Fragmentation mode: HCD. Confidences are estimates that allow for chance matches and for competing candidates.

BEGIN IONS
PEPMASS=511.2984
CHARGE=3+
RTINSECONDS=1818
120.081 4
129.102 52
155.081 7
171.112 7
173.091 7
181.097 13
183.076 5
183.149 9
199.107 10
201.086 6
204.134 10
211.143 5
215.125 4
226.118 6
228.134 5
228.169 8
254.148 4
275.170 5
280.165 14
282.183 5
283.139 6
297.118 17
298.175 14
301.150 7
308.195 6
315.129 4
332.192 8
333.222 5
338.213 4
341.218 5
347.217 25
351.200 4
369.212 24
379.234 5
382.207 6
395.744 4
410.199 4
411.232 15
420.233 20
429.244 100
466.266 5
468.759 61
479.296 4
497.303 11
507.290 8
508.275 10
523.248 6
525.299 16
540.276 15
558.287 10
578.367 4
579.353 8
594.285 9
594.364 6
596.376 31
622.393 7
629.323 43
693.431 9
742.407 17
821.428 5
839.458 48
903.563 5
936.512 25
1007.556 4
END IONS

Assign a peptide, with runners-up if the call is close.
VKPTVAPPLAEPGAGK, probability 99%

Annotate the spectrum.
y2 (204.134), y3 (275.170), y4 (332.192), y5 (429.244), y5^2+ (215.125), y6 (558.287), y7 (629.323), y8 (742.407), y9 (839.458), y9^2+ (420.233), y10 (936.512), y10^2+ (468.759), y11 (1007.556), b2 (228.169), b6 (596.376), b7 (693.431), b7^2+ (347.217), b8^2+ (395.744), b9 (903.563), y1-18 (129.102), y6-18 (540.276), y9-18^2+ (411.232), b2-17 (211.143), b3-17 (308.195), b6-18 (578.367), b6-17 (579.353), b7-18^2+ (338.213), b10-17^2+ (479.296), int(PG) (155.081), int(VA) (171.112), int(AE-28) (173.091), int(PT-18) (181.097), int(AE-18) (183.076), int(PT) (199.107), int(AE) (201.086), int(PGA) (226.118), int(PTV-18) (280.165), int(PLA) (282.183), int(PGAG) (283.139), int(PTV) (298.175), int(PTVA) (369.212), int(APPL) (379.234), int(PTVAP) (466.266), int(PPLAE) (508.275)

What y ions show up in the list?
y2, y3, y4, y5, y6, y7, y8, y9, y10 and y11.